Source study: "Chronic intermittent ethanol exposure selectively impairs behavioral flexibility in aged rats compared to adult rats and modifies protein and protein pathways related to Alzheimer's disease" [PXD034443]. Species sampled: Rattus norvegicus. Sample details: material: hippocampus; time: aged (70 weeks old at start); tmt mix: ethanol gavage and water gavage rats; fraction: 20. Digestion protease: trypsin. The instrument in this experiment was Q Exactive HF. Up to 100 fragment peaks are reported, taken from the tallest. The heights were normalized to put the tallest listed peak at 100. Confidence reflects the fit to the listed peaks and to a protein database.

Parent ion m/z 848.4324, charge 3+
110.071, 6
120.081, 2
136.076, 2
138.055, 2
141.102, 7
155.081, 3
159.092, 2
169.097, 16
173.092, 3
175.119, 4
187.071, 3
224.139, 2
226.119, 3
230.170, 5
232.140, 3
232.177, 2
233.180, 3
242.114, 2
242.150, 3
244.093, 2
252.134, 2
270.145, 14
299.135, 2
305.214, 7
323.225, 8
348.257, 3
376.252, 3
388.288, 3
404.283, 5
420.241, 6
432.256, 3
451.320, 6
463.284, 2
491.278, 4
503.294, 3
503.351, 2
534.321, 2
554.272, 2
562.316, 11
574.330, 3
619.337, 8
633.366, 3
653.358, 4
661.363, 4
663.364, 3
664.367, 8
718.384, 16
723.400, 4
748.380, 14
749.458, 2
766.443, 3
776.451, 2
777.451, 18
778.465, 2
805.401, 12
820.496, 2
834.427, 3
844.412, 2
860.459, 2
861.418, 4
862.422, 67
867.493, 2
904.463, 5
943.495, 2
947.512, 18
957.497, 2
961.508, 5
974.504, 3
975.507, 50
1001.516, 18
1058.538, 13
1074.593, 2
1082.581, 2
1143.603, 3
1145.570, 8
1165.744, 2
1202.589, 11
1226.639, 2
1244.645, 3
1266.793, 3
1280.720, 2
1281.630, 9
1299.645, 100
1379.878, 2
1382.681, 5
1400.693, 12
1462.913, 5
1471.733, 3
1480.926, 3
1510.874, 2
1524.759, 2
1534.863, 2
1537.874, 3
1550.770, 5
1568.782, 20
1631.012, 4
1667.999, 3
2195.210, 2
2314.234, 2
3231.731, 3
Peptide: (tmtpro)-N(deam)AAGEGGLPATPGSGPWGSAASLGR (near certain, 99%)
Molecular formula: C103[13C]7H172N30[15N]2O37
Calculated monoisotopic mass: 2542.2737 Da
Precursor error: +0.7 ppm
Intensity explained: 75%
Species: Rattus norvegicus
Residues whose order the peaks leave open: S22-L23
Fragment ions: 175.119: y1; 232.140: y2; 432.256: y4; 503.294: y5; 574.330: y6; 661.363: y7; 718.384: y8; 904.463: y9; 1001.516: y10; 1058.538: y11; 1145.570: y12; 1202.589: y13; 1299.645: y14; 1400.693: y15; 1471.733: y16; 1568.782: y17; 420.241: b1; 491.278: b2; 562.316: b3; 619.337: b4; 748.380: b5; 805.401: b6; 862.422: b7; 975.507: b8; 1143.603: b10; 1244.645: b11; 1281.630: y14-H2O; 1382.681: y15-H2O; 1550.770: y17-H2O; 844.412: b7-H2O; 957.497: b8-H2O; 1226.639: b11-H2O; 1524.759: b15-H2O; 463.284: a2; 534.321: a3; 834.427: a7; 947.512: a8; 141.102: PA-CO internal; 155.081: PG internal; 169.097: PA internal; 173.092: AT internal; 187.071: GE internal; 242.114: PGS internal; 244.093: GEG internal; 252.134: PAT-H2O internal; 270.145: PAT internal; 299.135: PGSG internal; 159.092: Imm-W; 305.214: whole tag